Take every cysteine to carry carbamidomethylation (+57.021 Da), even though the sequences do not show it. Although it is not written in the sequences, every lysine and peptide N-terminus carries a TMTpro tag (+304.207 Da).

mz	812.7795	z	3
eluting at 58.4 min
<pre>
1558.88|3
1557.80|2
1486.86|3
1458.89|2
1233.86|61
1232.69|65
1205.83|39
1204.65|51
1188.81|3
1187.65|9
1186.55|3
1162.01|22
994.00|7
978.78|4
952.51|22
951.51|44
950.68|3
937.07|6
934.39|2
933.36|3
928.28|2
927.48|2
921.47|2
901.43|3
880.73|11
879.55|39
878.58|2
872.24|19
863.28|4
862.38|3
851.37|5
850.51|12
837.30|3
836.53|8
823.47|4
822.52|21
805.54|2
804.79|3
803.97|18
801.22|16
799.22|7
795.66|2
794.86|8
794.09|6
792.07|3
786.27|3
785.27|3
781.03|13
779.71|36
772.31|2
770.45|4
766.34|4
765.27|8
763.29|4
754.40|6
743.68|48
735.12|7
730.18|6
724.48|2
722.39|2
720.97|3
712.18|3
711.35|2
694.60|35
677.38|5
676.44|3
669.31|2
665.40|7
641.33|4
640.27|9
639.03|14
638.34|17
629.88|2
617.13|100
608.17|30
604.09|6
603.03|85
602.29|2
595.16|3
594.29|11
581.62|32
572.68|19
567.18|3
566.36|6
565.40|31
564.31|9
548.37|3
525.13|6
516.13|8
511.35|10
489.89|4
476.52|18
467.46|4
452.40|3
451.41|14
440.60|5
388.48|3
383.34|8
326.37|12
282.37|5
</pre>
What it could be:
  STATGQTPLAPEVGGAENK (secure)
PTMs: only the fixed ones
Molecular formula: C92[13C]14H176N24[15N]4O36
Calculated mass: 2435.3153 Da
Precursor mass error: +0.6 ppm
Share of listed intensity explained: 72%
Cleavages seen: 13 of 18
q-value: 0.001
Species: Homo sapiens
Neutral mass: 2435.317 Da
Peptide ends: one end was not made by the enzyme
Order not shown by the fragments: S1-A3, T4-G5, P8-L9, P11-E12
Assignments: b10++ = 617.13, y9++ = 603.03, b10 = 1232.69, b10 M+1 = 1233.86, y9 = 1204.65, y12++ = 743.68, b7 = 951.51, y6 = 879.55, y9 M+1 = 1205.83, b13++ = 779.71, y3 = 694.60, b9++ = 581.62, y2 = 565.40, b10-H2O++ = 608.17, b7 M+1 = 952.51, y5 = 822.52, b16++ = 872.24, b7++ = 476.52, y10++ = 638.34, y1 = 451.41, b6 = 850.51, y9-NH3++ or y9-H2O++ = 594.29, y6 M+1 = 880.73, b3 = 564.31, y9-NH3 = 1187.65, b15++ = 836.53, y13++ = 794.09, y2 M+1 = 566.36, b6 M+1 = 851.37, y5 M+1 = 823.47, y9-NH3 M+1 = 1188.81, y1 M+1 = 452.40, y3-H2O = 676.44, y2-NH3 = 548.37, b13 M+1 = 1558.88, b13 = 1557.80, b12 = 1458.89, b5 = 722.39

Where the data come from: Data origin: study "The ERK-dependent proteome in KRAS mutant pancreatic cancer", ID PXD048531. The sample derives from Homo sapiens. Digested with trypsin. The spectra come from Orbitrap Fusion Lumos, and fragmentation was by CID. Fragment tolerance: 0.5 m/z.